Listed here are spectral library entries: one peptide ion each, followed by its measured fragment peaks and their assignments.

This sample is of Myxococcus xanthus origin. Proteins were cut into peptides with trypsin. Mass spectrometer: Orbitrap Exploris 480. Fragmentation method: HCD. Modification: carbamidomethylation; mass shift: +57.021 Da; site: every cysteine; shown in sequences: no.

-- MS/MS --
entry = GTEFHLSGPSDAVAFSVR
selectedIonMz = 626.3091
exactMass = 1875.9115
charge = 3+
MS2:
250.153, 31
261.156, 14
265.119, 20
268.166, 5
284.124, 7
300.157, 4
302.134, 9
310.159, 20
314.171, 9
324.178, 55
325.182, 59
336.158, 4
361.219, 11 (y3)
400.230, 5
402.247, 8
424.217, 11 (y8-17^2)
439.211, 6
472.287, 5
481.750, 4
482.264, 5
499.299, 100
508.289, 42 (y4)
513.221, 4
514.628, 12
528.273, 11
528.768, 4
534.333, 8
537.308, 8
555.751, 5 (b11-18^2)
556.253, 6 (b11-18^2 M+1)
563.794, 4
564.750, 8 (b11^2)
572.253, 6 (b5)
579.325, 89 (y5)
581.346, 7
591.261, 10 (b12-18^2)
591.771, 6
596.283, 5
598.374, 5
600.270, 11 (b12^2)
604.809, 5
609.283, 6
628.364, 7
629.375, 5
629.877, 9
638.356, 8
650.364, 4
655.389, 41
663.314, 5
665.400, 7
665.894, 4
675.402, 5
678.394, 31 (y6)
685.350, 9
699.419, 4
722.909, 6
740.438, 5
749.437, 14 (y7)
752.401, 4
758.373, 6
762.392, 4
770.931, 4
771.437, 21
772.388, 10
806.954, 10
807.445, 5
807.921, 7
816.426, 4
816.923, 15
817.411, 8
818.455, 29
823.410, 6
827.479, 14
829.383, 9 (b8)
830.400, 5
864.462, 7 (y8)
873.463, 8
875.509, 4
877.393, 14
878.430, 4
878.493, 4
889.487, 6
940.551, 4
948.506, 4
949.508, 6
951.496, 6 (y9)
958.490, 3
970.443, 4
990.487, 7
992.504, 18
1014.465, 4
1055.538, 13
1061.521, 16
1126.578, 3
1128.495, 10 (b11)
1139.579, 4
1181.534, 4 (b12-18)
1199.536, 23 (b12)
1208.601, 6
1281.611, 11
Match probability: 0.99

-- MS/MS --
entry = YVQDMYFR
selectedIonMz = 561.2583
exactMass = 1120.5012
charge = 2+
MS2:
257.124, 5
263.138, 9 (b2)
268.166, 2
270.107, 3
273.160, 1
283.141, 2
288.201, 3
299.139, 2
305.160, 2 (y2-17)
310.183, 5
318.181, 16
322.188, 9 (y2)
329.172, 2
332.159, 2
338.181, 2
342.674, 2
343.173, 3
344.195, 2
350.176, 2
367.204, 3
375.133, 2 (int QDM)
381.224, 2
389.217, 2
391.194, 2 (b3)
396.258, 1
414.271, 7
421.186, 13 (y6-18^2)
451.271, 3
458.239, 3
460.254, 2
468.224, 2 (y3-17)
475.245, 2
479.560, 2
479.894, 3
480.230, 3
481.244, 2
484.952, 6
485.247, 9 (y3)
485.619, 4
503.262, 2
522.302, 2
538.763, 2
542.364, 2
543.243, 4
546.278, 3
547.281, 5
548.915, 2
552.293, 2
586.238, 3
602.337, 3
612.292, 2
612.795, 3
613.299, 4
614.371, 2
616.290, 21 (y4)
619.356, 43
641.440, 4
661.331, 2
670.307, 3
671.326, 2
675.314, 1
678.398, 2
681.312, 2
683.341, 3
684.343, 5
687.343, 2
699.334, 3
716.367, 2
718.834, 2
719.334, 4
726.926, 4
731.316, 27 (y5)
733.400, 22
747.353, 3
747.849, 8
754.517, 2
775.416, 4
797.414, 2
798.430, 3
804.435, 26
812.415, 2
815.406, 2
841.366, 5 (y6-18)
842.352, 14 (y6-17)
847.469, 2
858.449, 1
859.375, 71 (y6)
861.370, 3
875.472, 100
903.490, 2
905.472, 2
906.457, 4
911.471, 2
958.445, 11 (y7)
961.497, 4
974.551, 4
1007.504, 2
1025.501, 2
1076.506, 2
1077.521, 2
Match probability: 0.99

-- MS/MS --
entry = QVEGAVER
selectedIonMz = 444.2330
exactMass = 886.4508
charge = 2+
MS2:
258.145, 4
269.124, 4
272.107, 4
272.170, 4
274.188, 15
275.188, 3
276.165, 5
286.149, 3 (y2-18)
287.137, 3 (y2-17)
288.202, 5
302.172, 5
304.162, 24 (y2)
308.168, 6
311.172, 6
314.697, 3
324.987, 5
327.673, 3
329.191, 5
335.186, 6
338.194, 4
339.168, 7 (b3-18)
340.154, 3 (b3-17)
341.019, 51
344.192, 17
356.072, 4
359.030, 75
364.707, 10
379.220, 7
380.180, 13
391.728, 3
394.735, 3
397.175, 7 (b4-17)
400.264, 5
400.735, 3
403.233, 19 (y3)
406.202, 4
414.231, 5
416.221, 3
426.214, 3
426.719, 3
427.232, 4
429.092, 11
432.208, 3
434.740, 11
435.230, 100 (precursor-18^2)
457.254, 3
472.284, 5
474.267, 9 (y4)
475.223, 3
477.227, 3
497.284, 4
515.298, 12
531.290, 44 (y5)
548.265, 5
550.252, 6
550.742, 4
558.297, 5
559.286, 6
560.305, 5
575.291, 3
576.305, 5
583.320, 3
584.315, 7 (b6)
586.332, 25
587.328, 6
600.274, 5
614.328, 8
615.330, 11
622.296, 13
628.307, 5
629.419, 6
631.348, 6
642.322, 17 (y6-18)
645.368, 5
660.333, 67 (y6)
669.359, 5
670.344, 4
671.360, 6
672.347, 4
673.329, 10
675.373, 7
684.387, 3
687.380, 75
695.342, 3 (b7-18)
697.364, 3
704.316, 6
712.378, 3
713.358, 6 (b7)
716.426, 3
718.372, 3
728.401, 3
729.390, 3
731.376, 3
758.448, 4
759.392, 8 (y7)
774.378, 8
789.350, 3
878.393, 4
879.398, 6
926.346, 4
Match probability: 0.99

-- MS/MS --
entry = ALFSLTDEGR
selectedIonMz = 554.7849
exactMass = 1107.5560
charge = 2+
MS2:
254.153, 4
261.161, 4 (int LF)
268.168, 4
287.177, 5
289.166, 3
310.161, 4
320.163, 4
321.160, 3
325.189, 3
330.184, 8
332.199, 6 (b3)
345.679, 4 (y6^2)
361.184, 22 (y3)
369.179, 3
374.210, 2
380.187, 4 (y7-18^2)
391.192, 3
401.222, 6 (b4-18)
413.720, 3
419.233, 6 (b4)
427.720, 2
441.200, 3
445.253, 3
445.583, 3
451.268, 2
453.720, 9 (y8-18^2)
459.292, 2
461.262, 5
462.729, 5 (y8^2)
476.209, 16 (y4)
479.247, 3
485.554, 2
487.758, 4
491.556, 3
493.238, 5
528.266, 3
529.263, 3
531.332, 2
537.329, 3
540.272, 3
543.275, 7
543.772, 10
545.338, 4
570.327, 2
575.319, 2
577.258, 58 (y5)
580.989, 4
581.318, 4
585.305, 3
586.319, 5
599.298, 3
600.302, 3
610.373, 5
614.328, 3
617.779, 3
619.311, 3
622.779, 3
631.781, 4
639.338, 3
643.323, 2
644.375, 4
654.357, 4
660.372, 6
666.368, 3
667.374, 6
672.338, 3 (y6-18)
676.374, 5
676.711, 6
677.040, 3
690.341, 46 (y6)
696.350, 4
709.831, 6
710.349, 5
712.363, 3
716.355, 6
724.388, 6
725.386, 9
727.404, 3
731.398, 2
753.424, 3
759.368, 10 (y7-18)
760.357, 4 (y7-17)
761.421, 4
770.399, 3
777.372, 100 (y7)
779.422, 3
787.370, 8
788.422, 12
810.462, 4
824.463, 3
854.438, 7
856.461, 3
906.452, 5
907.443, 4
922.511, 3
924.442, 88 (y8)
985.455, 4
986.485, 4
998.575, 4
1085.545, 3
Match probability: 0.99

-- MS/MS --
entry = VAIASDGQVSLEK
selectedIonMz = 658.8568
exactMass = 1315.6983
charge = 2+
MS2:
264.174, 33
272.173, 33
273.117, 10
273.172, 10
276.155, 7 (y2)
284.157, 9
284.194, 35 (b3)
286.173, 9
305.179, 7
310.157, 7
312.152, 8
316.111, 8
322.184, 6
355.231, 7 (b4)
358.158, 12
386.707, 9
389.236, 6 (y3)
399.262, 19
412.248, 6
432.205, 7
458.295, 8
468.239, 7
472.240, 7
476.271, 21 (y4)
479.245, 17
479.743, 45
485.222, 6
503.260, 14
511.302, 21
527.343, 58
529.336, 7
535.257, 15
543.278, 6
543.760, 18
544.264, 73
560.190, 7
560.279, 66
564.797, 7 (y11-18^2)
572.277, 24
575.334, 11 (y5)
582.327, 10
600.277, 7
608.786, 32
623.318, 11
626.342, 21
629.304, 6
640.306, 7
640.797, 6
641.329, 21
649.314, 21
649.814, 23
671.336, 10
677.289, 8
683.383, 23
685.445, 8
695.300, 8
730.363, 10
747.353, 10
755.377, 6
756.495, 7
758.374, 6
760.420, 30 (y7)
788.292, 13
789.295, 18
790.283, 6
794.893, 7
803.439, 6
803.897, 8
822.412, 24
834.397, 10
839.436, 15
845.422, 17
846.443, 28
874.949, 62
876.431, 11
887.456, 6
933.424, 6
940.439, 8
941.434, 12
950.427, 9
957.471, 6
958.458, 10
962.478, 86 (y9)
975.492, 37
986.510, 6
1015.485, 9
1027.468, 6
1033.515, 100 (y10)
1044.471, 18
1069.492, 12
1070.492, 25
1071.470, 11
1085.609, 8
1087.511, 15
1131.561, 13
1142.486, 7
1146.601, 24 (y11)
1153.515, 14
1159.511, 7
1217.599, 10
Match probability: 0.99